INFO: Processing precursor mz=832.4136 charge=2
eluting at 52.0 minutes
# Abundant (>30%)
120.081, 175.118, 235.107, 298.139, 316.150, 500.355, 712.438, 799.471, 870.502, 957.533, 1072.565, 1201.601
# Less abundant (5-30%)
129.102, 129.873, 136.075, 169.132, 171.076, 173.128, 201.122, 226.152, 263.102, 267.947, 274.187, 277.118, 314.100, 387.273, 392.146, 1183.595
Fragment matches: {"175.118": "y1 +R", "274.187": "y2 +V", "387.273": "y3 +L", "500.355": "y4 +L", "712.438": "y6 +PD", "799.471": "y7 +S", "870.502": "y8 +A", "957.533": "y9 +S", "1072.565": "y10 +D", "1201.601": "y11 +E", "201.122": "b2 +LS", "316.150": "b3 +D", "1183.595": "y11-H2O", "298.139": "b3-H2O", "173.128": "a2", "235.107": "internal DF-CO", "263.102": "internal DF", "277.118": "internal FE", "392.146": "internal DFE", "120.081": "immonium F"}
Possible identities:
1. LSDFEDSASPDLLVR [near certain]
Molecular formula: C72H114N18O27 | Calculated monoisotopic mass: 1662.8101 Da | Error: +1.5 ppm | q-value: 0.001 | From protein: Matrix extracellular phosphoglycoprotein (Mepe, Q9ES02) | Location: 155-169 | Observed mass: 1662.813 Da | Cleavage: one end was not made by the enzyme | Residues the ladder does not order: L1-S2, P10-D11

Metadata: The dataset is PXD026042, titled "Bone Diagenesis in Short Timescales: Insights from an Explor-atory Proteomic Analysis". Sample source (organism): Rattus rattus. Sample conditions: material: limb bone; extract: acid-insoluble guanidine hydrochloride extract. Protease: trypsin. The peptides were measured on Q Exactive HF.